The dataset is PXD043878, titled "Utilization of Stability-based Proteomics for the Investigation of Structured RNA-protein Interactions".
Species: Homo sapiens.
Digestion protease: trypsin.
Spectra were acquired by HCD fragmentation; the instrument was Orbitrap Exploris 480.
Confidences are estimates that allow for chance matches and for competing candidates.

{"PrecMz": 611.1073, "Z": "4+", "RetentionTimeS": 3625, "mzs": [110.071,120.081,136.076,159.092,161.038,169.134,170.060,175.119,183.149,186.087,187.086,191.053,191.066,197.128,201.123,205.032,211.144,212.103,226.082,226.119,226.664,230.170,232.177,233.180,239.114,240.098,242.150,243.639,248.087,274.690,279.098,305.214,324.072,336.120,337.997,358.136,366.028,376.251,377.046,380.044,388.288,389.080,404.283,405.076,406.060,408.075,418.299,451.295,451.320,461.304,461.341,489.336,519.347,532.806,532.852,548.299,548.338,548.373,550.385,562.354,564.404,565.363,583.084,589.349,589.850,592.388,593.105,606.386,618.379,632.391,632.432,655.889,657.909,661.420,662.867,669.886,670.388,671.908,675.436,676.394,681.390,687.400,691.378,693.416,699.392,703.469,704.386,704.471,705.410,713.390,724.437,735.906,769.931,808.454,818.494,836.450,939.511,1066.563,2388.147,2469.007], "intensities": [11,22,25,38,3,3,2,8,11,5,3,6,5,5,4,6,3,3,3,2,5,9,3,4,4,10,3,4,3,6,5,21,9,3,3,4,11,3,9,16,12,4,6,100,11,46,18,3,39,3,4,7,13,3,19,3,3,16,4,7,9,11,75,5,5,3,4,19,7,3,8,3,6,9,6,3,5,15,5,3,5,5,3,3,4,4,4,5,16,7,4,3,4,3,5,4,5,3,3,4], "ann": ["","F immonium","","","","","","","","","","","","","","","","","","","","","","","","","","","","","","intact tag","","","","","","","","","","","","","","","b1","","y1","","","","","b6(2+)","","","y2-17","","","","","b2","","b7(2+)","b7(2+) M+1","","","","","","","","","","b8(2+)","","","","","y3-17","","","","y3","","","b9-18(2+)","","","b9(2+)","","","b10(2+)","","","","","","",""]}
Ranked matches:
1) (tmtpro)-LFLDRDLM(ox)TLPIQNK(tmtpro) (prob. 0.90)
Formula: C98[13C]14H187N23[15N]4O30S
Mass error: -0.3 ppm
Matched intensity: 17%
Organism: Homo sapiens
Order not fixed by the main ion series: L3-D6, P11-I12, Q13-N14